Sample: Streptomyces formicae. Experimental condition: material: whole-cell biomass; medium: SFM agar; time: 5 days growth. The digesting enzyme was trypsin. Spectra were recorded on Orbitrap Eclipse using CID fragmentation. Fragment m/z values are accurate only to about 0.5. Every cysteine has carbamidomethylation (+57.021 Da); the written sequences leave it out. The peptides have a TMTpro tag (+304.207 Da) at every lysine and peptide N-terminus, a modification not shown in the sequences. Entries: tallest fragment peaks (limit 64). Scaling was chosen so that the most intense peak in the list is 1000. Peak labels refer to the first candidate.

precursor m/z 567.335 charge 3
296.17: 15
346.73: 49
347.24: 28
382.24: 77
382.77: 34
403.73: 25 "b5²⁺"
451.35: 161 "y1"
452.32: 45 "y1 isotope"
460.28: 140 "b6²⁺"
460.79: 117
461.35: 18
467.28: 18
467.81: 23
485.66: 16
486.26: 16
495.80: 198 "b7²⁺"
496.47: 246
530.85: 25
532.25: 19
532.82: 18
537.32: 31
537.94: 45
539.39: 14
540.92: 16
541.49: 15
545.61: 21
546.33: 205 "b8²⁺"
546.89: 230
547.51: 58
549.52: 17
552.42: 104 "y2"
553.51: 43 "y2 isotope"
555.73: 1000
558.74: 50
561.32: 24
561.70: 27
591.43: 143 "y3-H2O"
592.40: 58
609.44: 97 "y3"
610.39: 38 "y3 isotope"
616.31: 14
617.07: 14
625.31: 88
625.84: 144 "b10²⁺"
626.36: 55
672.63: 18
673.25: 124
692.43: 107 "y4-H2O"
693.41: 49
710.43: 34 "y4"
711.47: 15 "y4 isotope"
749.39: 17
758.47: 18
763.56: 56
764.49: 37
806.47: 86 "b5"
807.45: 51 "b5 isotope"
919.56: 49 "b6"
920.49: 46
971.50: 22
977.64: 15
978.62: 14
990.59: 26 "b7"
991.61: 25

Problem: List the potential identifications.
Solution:
  MELAGIATGTK - confident, 99%

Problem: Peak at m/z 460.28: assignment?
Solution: Ion b6²⁺ is the peak at m/z 460.28: the first 6 residues (MELAGI), charge 2+.

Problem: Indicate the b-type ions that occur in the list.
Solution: b5, b6, b7, b8 and b10.

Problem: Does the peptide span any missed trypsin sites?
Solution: None present.

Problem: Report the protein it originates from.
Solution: Alkyl hydroperoxide reductase E (KY5_2445c, A0A291Q7J0), residues 1 to 11.